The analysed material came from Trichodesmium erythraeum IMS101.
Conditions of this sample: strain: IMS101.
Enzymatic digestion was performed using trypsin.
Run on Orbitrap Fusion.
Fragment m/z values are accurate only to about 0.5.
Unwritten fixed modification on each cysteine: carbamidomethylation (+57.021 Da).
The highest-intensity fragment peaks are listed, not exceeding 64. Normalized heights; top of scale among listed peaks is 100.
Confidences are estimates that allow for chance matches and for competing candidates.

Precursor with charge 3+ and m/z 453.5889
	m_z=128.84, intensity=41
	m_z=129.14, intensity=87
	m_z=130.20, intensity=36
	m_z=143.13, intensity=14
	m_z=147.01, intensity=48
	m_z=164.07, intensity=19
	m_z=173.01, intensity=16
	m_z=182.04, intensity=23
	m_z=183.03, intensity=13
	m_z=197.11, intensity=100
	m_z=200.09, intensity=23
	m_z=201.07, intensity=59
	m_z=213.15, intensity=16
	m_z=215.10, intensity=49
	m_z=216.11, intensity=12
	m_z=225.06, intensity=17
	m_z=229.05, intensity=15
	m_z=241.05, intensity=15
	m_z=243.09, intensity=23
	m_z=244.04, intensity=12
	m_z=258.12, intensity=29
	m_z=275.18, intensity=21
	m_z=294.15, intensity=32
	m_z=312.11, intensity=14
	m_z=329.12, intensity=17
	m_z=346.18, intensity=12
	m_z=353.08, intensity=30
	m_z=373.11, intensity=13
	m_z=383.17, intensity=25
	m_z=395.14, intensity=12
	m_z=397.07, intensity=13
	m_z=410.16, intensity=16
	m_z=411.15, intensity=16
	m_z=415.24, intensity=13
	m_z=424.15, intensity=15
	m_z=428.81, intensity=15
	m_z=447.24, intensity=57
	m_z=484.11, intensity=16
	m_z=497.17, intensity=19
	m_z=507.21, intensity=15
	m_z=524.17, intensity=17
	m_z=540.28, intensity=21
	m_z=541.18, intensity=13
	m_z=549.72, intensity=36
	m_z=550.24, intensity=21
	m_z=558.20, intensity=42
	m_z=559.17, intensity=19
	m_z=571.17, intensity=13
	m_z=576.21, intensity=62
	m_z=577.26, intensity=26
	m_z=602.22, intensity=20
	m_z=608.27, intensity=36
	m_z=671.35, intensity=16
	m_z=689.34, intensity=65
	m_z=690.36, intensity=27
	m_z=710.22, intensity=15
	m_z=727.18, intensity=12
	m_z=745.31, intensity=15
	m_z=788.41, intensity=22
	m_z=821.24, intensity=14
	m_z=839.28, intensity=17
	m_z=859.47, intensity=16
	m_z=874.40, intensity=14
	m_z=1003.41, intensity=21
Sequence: EIQEAVLETAKK [99%]
Modified residues: none
Formula: C59H103N15O21
Precursor mass error: -0.3 ppm
Bond coverage: 9 of 11
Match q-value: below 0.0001
Protein: Methylthioribose-1-phosphate isomerase (mtnA, Q113K5)
Residues: 120-131
Organism: Trichodesmium erythraeum
Measured neutral mass: 1357.745 Da
Annotated peaks:
mz,ion
689.34,y6
576.21,y5
447.24,y4
215.10,a2
147.01,y1
353.08,b3-H2O
258.12,y2-NH3
690.36,y6 isotope
577.26,y5 isotope
383.17,b7-H2O++
243.09,b2
788.41,y7
275.18,y2
225.06,b2-H2O
329.12,y3-NH3
671.35,y6-H2O
859.47,y8
507.21,b9++
571.17,b5
346.18,y3
395.14,y7++